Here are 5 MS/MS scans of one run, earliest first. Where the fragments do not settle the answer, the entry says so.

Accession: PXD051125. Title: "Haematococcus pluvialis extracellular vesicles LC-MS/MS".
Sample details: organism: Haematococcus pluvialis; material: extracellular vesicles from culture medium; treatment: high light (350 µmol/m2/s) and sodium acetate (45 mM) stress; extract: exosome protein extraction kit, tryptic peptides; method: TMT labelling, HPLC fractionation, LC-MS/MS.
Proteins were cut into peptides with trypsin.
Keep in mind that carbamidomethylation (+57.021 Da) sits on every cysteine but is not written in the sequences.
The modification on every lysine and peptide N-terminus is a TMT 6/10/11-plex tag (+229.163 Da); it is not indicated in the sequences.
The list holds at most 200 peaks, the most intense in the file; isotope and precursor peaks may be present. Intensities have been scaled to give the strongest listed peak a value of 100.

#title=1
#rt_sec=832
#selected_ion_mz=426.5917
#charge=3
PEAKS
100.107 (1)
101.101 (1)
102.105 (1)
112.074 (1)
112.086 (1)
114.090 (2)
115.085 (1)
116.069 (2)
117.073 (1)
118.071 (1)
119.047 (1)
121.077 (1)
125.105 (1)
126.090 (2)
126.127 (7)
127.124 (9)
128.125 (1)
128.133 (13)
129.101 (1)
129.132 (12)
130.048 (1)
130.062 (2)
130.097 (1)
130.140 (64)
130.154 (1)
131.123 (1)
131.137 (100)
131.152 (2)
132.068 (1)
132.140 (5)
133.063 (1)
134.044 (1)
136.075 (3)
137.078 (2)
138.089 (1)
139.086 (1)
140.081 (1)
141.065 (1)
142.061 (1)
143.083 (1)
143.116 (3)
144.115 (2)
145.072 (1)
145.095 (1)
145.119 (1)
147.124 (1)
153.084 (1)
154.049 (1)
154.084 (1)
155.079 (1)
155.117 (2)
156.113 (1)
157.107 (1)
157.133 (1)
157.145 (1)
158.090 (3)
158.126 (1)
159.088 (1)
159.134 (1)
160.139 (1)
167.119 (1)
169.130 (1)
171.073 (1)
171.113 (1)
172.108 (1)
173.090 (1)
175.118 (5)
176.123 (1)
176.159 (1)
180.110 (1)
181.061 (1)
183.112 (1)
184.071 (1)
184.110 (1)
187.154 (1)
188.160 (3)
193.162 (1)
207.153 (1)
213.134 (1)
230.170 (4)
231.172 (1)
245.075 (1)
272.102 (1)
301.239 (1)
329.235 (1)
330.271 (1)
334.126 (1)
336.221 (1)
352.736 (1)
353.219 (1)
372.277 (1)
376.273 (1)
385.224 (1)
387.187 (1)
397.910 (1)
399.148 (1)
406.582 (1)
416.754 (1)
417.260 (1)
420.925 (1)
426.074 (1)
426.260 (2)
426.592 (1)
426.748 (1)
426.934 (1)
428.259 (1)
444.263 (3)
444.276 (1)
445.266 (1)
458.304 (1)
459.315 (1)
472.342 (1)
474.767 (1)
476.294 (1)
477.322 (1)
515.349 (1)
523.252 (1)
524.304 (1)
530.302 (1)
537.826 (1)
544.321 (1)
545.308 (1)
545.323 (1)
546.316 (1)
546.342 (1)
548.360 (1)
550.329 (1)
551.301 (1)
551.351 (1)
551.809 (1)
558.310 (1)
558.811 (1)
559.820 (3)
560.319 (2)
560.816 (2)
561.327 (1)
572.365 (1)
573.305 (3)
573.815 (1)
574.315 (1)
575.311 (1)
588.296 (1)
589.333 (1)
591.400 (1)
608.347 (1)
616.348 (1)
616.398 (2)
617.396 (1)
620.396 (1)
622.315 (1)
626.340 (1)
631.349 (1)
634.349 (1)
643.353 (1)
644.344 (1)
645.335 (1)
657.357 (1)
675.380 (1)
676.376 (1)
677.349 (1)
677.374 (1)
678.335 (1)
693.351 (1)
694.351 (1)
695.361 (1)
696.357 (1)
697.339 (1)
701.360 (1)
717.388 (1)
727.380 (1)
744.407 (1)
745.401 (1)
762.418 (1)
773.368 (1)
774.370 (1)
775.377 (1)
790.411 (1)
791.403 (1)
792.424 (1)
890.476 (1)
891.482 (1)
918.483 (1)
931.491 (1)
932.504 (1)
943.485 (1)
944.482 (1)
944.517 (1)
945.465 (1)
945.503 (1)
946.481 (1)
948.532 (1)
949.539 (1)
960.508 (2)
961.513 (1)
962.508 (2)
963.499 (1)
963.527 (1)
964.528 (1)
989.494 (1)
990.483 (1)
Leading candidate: VDEATKR isolated at M+1 (very high, 98%)
Marked peaks: immonium R-NH3 (112.086) | reporter ion (126.127) | reporter ion (127.124) | reporter ion (128.125) | reporter ion (128.133) | reporter ion (129.132) | reporter ion (130.140) | reporter ion (131.137) | reporter ion (131.152) | reporter ion+i (132.140) | y1-H2O (157.107) | y1-NH3 (158.090) | y1 (175.118) | y1+i (176.123) | cleaved tag (230.170) | cleaved tag+i (231.172) | a1 (301.239) | b1 (329.235) | y4^2 (352.736) | y5^2 (417.260) | precursor^3 (426.260) | precursor^3+i (426.592) | b2 (444.263) | b2+i (445.266) | y6^2 (474.767) | y2-NH3 (515.349) | a3 (545.308) | a3+i (546.316) | b3 (573.305) | a4 (616.348) | y3-NH3 (616.398) | y3-NH3+i (617.396) | b4-H2O (626.340) | b4 (644.344) | b5-H2O (727.380) | b5 (745.401) | y6-NH3 (931.491) | y6 (948.532) | y6+i (949.539)

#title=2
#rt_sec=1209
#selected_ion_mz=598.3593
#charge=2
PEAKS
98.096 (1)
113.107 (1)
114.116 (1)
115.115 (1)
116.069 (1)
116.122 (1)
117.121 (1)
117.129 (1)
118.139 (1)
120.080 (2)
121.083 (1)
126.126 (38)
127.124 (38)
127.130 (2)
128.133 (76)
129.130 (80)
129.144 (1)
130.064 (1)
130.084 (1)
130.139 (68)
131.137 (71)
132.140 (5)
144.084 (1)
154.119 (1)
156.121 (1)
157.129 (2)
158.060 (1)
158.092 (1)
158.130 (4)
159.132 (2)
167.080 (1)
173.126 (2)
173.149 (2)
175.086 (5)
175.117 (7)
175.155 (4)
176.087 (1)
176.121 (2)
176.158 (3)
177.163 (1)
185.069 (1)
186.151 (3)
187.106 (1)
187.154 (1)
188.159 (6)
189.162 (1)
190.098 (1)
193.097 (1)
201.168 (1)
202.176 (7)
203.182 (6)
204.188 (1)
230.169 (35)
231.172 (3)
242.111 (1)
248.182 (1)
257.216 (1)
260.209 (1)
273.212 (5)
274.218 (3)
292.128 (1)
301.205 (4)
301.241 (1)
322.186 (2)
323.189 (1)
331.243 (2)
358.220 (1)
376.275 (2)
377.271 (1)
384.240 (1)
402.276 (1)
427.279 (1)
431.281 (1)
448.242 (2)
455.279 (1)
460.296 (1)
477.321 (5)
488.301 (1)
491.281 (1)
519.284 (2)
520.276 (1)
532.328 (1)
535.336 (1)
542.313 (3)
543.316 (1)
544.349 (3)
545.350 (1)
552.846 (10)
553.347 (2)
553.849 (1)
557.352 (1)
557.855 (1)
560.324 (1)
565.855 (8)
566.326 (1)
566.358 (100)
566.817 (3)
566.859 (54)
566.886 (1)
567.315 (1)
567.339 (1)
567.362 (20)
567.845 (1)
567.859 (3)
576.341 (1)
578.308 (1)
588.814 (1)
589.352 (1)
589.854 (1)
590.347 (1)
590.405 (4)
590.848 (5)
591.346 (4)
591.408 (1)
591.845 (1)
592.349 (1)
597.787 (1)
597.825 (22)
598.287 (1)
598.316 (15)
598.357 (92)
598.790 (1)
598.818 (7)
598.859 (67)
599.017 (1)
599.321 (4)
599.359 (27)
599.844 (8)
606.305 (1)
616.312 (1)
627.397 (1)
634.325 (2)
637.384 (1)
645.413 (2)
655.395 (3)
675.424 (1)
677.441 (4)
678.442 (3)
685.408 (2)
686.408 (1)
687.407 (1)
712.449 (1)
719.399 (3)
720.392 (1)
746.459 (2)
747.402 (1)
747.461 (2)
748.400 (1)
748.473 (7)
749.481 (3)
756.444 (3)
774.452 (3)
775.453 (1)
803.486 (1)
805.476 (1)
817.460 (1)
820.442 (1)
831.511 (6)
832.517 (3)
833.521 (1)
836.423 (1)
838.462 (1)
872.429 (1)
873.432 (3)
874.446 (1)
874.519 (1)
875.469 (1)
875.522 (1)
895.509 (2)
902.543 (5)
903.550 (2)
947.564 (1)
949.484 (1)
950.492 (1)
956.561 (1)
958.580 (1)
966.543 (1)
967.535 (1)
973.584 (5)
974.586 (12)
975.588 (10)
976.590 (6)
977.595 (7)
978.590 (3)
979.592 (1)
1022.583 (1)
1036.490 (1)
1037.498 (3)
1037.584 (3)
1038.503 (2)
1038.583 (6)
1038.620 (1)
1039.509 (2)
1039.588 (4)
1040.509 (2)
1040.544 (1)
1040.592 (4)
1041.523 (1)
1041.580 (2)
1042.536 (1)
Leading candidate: AM[Oxidation]ASITK (high, 85%); else other (very low, 15%)
Marked peaks: reporter ion (126.126) | reporter ion (127.124) | reporter ion (127.130) | reporter ion (128.133) | reporter ion (129.130) | reporter ion (129.144) | reporter ion (130.139) | reporter ion (131.137) | reporter ion+i (132.140) | cleaved tag (230.169) | cleaved tag+i (231.172) | a1 (273.212) | b1 (301.205) | y1 (376.275) | b2-CH4SO (384.240) | b2 (448.242) | b3-CH4SO (455.279) | y2-NH3 (460.296) | y2 (477.321) | a3 (491.281) | b3 (519.284) | b4-CH4SO (542.313) | b4-CH4SO+i (543.316) | precursor-CH4SO^2 (566.358) | precursor-CH4SO^2+i (566.859) | precursor-H2O^2 (589.352) | precursor-NH3^2 (589.854) | y3 (590.405) | y3+i (591.408) | precursor^2 (598.357) | precursor^2+i (598.859) | precursor^2+2i (599.359) | b4 (606.305) | b5-CH4SO (655.395) | y4 (677.441) | y4+i (678.442) | b5 (719.399) | y5 (748.473) | y5+i (749.481) | b6-CH4SO (756.444) | b6 (820.442) | y6-CH4SO (831.511) | y6-CH4SO+i (832.517) | y6-CH4SO+2i (833.521) | y6 (895.509)

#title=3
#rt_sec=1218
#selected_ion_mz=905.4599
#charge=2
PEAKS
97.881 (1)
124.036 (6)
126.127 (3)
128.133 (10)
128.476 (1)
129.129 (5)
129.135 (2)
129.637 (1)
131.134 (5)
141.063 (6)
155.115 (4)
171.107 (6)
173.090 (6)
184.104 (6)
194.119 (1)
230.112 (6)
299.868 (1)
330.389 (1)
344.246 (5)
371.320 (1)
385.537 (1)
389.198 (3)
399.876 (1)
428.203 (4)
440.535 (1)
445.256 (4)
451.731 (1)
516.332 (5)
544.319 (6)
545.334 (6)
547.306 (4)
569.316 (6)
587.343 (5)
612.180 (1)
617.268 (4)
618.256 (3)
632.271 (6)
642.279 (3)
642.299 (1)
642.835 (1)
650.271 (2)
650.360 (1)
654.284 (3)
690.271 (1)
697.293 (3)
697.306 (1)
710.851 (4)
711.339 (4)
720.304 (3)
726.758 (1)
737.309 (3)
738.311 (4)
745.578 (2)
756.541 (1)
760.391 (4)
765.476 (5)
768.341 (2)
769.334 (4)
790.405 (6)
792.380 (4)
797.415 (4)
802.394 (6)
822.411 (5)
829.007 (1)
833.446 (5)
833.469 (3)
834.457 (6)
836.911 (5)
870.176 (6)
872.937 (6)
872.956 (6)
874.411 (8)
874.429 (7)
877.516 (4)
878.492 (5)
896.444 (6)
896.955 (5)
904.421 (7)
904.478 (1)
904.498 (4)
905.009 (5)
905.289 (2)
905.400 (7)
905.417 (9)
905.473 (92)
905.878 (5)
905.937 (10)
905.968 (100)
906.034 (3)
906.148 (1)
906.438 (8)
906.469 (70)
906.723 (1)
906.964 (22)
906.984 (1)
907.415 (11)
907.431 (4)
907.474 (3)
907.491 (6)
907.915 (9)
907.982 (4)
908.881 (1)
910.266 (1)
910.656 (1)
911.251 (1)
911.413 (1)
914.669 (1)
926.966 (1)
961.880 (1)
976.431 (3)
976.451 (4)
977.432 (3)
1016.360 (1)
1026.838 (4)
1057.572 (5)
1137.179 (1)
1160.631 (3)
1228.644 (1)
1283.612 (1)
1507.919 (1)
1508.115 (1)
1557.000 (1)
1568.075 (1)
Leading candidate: unassigned

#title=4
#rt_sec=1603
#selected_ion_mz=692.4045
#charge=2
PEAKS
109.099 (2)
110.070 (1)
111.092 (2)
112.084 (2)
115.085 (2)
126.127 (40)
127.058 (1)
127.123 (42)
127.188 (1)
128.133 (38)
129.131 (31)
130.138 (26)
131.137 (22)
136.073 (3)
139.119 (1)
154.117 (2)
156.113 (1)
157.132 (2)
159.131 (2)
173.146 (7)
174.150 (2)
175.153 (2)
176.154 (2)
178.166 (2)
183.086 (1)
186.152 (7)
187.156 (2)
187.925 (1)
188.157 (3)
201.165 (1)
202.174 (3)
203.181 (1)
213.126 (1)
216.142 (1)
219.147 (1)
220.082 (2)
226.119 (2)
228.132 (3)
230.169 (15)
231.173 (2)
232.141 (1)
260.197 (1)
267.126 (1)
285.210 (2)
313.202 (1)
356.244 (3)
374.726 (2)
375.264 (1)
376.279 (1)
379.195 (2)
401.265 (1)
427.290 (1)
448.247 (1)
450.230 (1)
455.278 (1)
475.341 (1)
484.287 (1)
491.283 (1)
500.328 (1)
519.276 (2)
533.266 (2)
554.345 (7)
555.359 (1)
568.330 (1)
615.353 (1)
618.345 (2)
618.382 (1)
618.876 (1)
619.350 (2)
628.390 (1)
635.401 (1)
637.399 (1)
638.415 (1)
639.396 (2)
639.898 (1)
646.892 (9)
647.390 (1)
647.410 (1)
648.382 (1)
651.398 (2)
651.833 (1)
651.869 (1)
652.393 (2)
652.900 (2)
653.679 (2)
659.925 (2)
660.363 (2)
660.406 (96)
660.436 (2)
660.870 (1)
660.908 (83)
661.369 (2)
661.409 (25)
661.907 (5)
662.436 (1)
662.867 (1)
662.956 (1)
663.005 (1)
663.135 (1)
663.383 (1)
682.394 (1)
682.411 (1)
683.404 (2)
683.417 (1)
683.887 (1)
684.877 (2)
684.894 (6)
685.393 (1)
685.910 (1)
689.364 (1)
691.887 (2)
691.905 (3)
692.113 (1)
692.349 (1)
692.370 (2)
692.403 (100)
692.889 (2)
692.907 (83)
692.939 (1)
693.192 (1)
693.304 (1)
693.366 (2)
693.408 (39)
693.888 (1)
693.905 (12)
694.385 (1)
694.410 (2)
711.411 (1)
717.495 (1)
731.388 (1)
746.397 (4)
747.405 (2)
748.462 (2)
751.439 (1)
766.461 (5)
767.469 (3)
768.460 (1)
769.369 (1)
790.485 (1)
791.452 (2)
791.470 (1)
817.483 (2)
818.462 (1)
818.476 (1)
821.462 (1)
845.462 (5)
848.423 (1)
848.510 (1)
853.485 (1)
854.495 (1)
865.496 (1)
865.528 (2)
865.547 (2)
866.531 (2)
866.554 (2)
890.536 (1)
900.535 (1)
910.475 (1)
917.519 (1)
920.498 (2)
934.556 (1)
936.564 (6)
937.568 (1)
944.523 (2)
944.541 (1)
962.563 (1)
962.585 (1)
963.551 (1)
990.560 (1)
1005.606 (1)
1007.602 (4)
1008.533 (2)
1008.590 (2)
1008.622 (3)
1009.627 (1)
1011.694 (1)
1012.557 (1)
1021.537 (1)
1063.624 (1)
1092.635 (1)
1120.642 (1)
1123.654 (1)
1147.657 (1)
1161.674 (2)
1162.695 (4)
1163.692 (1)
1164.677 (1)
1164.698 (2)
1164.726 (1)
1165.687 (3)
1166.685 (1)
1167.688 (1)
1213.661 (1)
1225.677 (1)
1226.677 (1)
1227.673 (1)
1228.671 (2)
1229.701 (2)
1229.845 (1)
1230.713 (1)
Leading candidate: M[Oxidation]AAVQYVK (high, 85%); else other (very low, 15%)
Marked peaks: reporter ion (126.127) | reporter ion (127.123) | reporter ion (128.133) | reporter ion (129.131) | reporter ion (130.138) | reporter ion (131.137) | immonium Y (136.073) | cleaved tag (230.169) | cleaved tag+i (231.173) | b3-CH4SO (455.278) | y2 (475.341) | a3 (491.283) | b3 (519.276) | b4-CH4SO (554.345) | b4 (618.345) | precursor-CH4SO^2 (660.406) | precursor-CH4SO^2+i (660.908) | precursor-CH4SO^2+2i (661.409) | precursor-CH4SO^2+3i (661.907) | precursor-NH3^2 (683.887) | precursor^2 (692.403) | precursor^2+i (692.907) | b5 (746.397) | b5+i (747.405) | y4 (766.461) | y4+i (767.469) | b6-CH4SO (845.462) | y5 (865.528) | y5+i (866.531) | y6 (936.564) | y6+i (937.568) | y7 (1007.602) | b7 (1008.533)

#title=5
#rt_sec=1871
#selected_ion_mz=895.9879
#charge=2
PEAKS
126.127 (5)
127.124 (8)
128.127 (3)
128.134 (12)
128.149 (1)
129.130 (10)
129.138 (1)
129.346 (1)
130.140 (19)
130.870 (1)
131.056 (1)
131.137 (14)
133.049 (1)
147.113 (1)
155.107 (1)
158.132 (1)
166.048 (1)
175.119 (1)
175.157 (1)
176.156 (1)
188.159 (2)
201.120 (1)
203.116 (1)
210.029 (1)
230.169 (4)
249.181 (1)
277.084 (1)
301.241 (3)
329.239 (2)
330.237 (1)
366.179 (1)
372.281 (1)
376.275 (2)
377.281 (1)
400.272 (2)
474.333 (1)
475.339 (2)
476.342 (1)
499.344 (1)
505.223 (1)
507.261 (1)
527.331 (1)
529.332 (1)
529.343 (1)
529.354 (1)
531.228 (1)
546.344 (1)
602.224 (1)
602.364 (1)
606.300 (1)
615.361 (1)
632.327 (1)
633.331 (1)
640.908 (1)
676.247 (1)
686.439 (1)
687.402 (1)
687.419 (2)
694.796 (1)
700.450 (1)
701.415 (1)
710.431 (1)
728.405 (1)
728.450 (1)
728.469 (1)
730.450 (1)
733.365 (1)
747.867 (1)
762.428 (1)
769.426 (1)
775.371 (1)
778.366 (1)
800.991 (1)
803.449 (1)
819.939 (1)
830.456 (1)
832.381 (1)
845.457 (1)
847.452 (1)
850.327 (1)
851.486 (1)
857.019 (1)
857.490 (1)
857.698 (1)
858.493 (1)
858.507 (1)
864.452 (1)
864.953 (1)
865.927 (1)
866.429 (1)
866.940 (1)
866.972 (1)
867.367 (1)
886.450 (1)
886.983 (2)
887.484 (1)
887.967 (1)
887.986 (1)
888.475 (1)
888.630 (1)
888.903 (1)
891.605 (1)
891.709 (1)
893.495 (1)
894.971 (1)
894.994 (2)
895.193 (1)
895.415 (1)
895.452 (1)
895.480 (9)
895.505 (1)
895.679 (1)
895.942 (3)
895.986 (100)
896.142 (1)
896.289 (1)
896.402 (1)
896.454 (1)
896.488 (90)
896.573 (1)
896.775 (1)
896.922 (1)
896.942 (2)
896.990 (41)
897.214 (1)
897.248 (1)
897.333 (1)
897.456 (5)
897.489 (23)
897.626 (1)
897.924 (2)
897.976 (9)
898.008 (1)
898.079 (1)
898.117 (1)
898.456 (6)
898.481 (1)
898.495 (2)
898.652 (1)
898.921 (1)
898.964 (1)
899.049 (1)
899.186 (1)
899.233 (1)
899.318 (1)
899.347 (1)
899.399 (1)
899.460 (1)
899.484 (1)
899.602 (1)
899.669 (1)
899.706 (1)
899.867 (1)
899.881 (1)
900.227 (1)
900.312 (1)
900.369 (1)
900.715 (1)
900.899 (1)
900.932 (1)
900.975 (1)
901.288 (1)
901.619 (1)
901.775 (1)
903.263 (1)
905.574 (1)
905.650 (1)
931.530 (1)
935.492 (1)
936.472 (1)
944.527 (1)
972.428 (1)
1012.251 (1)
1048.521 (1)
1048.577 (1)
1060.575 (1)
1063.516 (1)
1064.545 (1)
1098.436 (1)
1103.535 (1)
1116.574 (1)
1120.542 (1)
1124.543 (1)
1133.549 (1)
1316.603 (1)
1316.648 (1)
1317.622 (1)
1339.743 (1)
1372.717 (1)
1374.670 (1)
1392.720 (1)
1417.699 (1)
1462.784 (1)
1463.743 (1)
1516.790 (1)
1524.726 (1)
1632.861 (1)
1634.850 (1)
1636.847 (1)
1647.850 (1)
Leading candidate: VAQSLESCPDVK (very high, 99%)
Marked peaks: reporter ion (126.127) | reporter ion (127.124) | reporter ion (128.127) | reporter ion (128.134) | reporter ion (129.130) | reporter ion (129.138) | reporter ion (130.140) | reporter ion (131.137) | cleaved tag (230.169) | a1 (301.241) | b1 (329.239) | a2 (372.281) | y1 (376.275) | y1+i (377.281) | b2 (400.272) | y2 (475.339) | y2+i (476.342) | b4 (615.361) | y9^2 (632.327) | y4 (687.419) | a5 (700.450) | b5-H2O (710.431) | b5 (728.450) | y5 (847.452) | b6 (857.490) | b6+i (858.493) | precursor-H2O^2 (886.983) | precursor-H2O^2+i (887.484) | precursor-H2O^2+2i (887.986) | precursor^2 (895.986) | b7 (944.527) | y7 (1063.516) | b10 (1316.648) | y10-NH3 (1374.670)